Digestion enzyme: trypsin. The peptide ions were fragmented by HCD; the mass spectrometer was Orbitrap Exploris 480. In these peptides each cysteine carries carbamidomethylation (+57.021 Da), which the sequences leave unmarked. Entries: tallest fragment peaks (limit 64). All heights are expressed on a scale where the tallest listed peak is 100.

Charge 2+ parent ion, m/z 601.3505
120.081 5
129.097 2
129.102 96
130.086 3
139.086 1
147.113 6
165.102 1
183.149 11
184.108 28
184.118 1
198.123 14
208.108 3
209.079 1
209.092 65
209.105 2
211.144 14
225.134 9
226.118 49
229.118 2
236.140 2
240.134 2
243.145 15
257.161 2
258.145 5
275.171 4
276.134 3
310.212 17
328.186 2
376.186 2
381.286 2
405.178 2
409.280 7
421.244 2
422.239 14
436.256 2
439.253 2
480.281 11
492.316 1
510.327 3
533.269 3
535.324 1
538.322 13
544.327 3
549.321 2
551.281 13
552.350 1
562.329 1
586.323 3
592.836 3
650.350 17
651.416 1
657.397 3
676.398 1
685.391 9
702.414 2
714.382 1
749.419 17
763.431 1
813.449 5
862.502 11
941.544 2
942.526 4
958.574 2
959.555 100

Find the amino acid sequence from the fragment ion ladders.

The precursor, m/z 601.3505 with charge state 2+, has neutral mass 1200.686 Da.

y ladder, starting at 19.018 for water plus a proton, read from the C-terminus:
y1 147.113: +128.095 = K
y2 275.171: +128.058 = Q
y3 422.239: +147.068 = F
y4 551.281: +129.042 = E
y5 650.350: +99.069 = V
y6 749.419: +99.069 = V
y7 862.502: +113.083 = L/I
y8 959.555: +97.053 = P
Going from the last y ion to the whole peptide (MH+): 242.14 = a gap that could be E + L/I, or K + N

b ladder, read from the N-terminal end, beginning with a proton (1.007):
b2 243.145: +242.138 = a gap that could be E + L/I, or K + N
b? 552.350: +309.205 = a gap that this step does not resolve
b? 651.416: +99.066 = V

What the steps support is (242.138 Da)PLVVEFQK; they leave the rest open. Each L may be isoleucine.

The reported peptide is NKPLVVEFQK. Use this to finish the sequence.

- NK: calculated 242.138, observed 242.138
Calculated mass 1200.687 Da; observed 1200.686 Da.

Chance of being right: 99%
Assigned peaks: {"imm(F)": 120.081, "y(1)-H2O": 129.102, "y(1)-NH3": 130.086, "y(1)": 147.113, "internal-PL-CO": 183.149, "internal-PL": 211.144, "b(2)-H2O": 225.134, "b(2)-NH3": 226.118, "internal-VE": 229.118, "b(2)": 243.145, "y(2)-H2O": 257.161, "y(2)-NH3": 258.145, "y(2)": 275.171, "internal-FQ": 276.134, "internal-PLV": 310.212, "internal-VVE": 328.186, "internal-VEF": 376.186, "internal-EFQ": 405.178, "internal-PLVV": 409.280, "y(3)": 422.239, "b(4)-NH3": 436.256, "y(8)^2": 480.281, "y(4)-H2O": 533.269, "b(5)-NH3": 535.324, "internal-PLVVE": 538.322, "y(9)^2": 544.327, "y(4)": 551.281, "b(5)": 552.350, "prec-NH3^2": 592.836, "y(5)": 650.350, "b(6)": 651.416, "internal-PLVVEF": 685.391, "y(6)": 749.419, "b(7)-NH3": 763.431, "y(7)": 862.502, "y(8)-H2O": 941.544, "y(8)-NH3": 942.526, "y(8)": 959.555}